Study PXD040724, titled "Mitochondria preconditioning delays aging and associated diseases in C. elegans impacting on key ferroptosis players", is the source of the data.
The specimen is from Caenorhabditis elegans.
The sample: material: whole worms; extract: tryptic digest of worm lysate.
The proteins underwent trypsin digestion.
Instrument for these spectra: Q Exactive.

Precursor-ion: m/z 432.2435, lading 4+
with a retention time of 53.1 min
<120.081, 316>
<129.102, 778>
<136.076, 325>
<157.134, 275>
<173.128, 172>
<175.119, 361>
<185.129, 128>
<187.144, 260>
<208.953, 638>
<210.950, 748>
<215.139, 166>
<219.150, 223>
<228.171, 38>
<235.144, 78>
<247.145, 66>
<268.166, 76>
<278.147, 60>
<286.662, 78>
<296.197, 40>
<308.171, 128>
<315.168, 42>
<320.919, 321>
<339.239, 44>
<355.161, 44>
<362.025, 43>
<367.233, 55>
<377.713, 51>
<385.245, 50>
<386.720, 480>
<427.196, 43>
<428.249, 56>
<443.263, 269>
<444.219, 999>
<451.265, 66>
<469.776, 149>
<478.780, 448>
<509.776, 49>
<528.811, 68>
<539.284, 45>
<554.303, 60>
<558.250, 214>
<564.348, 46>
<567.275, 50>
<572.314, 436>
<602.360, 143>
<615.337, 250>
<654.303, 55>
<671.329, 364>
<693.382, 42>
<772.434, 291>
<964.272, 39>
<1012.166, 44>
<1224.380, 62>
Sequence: NEKGELVALTVKPGDR [firm, 99%]
Mods: none; Elemental formula: C74H128N22O25; Precursor mass error: +1.6 ppm; Backbone bonds with an ion: 8 of 15; Species: Caenorhabditis elegans; Precursor neutral mass: 1724.945 Da; Residues whose order the peaks leave open: N1-E5, T10-V11, P13-D15
Ion assignments: [(444.219, "y(4)"), (386.720, "y(7)++"), (478.780, "y(9)++"), (572.314, "y(5)"), (671.329, "b(6)"), (175.119, "y(1)"), (772.434, "y(7)"), (157.134, "internal-AL-CO"), (443.263, "y(8)++"), (187.144, "internal-LT-CO"), (558.250, "b(5)"), (215.139, "internal-LT"), (469.776, "y(9)-H2O++"), (185.129, "internal-AL"), (286.662, "y(5)++"), (554.303, "y(5)-H2O"), (278.147, "y(5)-NH3++"), (428.249, "b(12)+++"), (654.303, "b(6)-NH3"), (377.713, "y(7)-H2O++"), (385.245, "internal-VALT"), (355.161, "b(3)-NH3"), (427.196, "y(4)-NH3"), (315.168, "internal-EKG"), (228.171, "internal-VK")]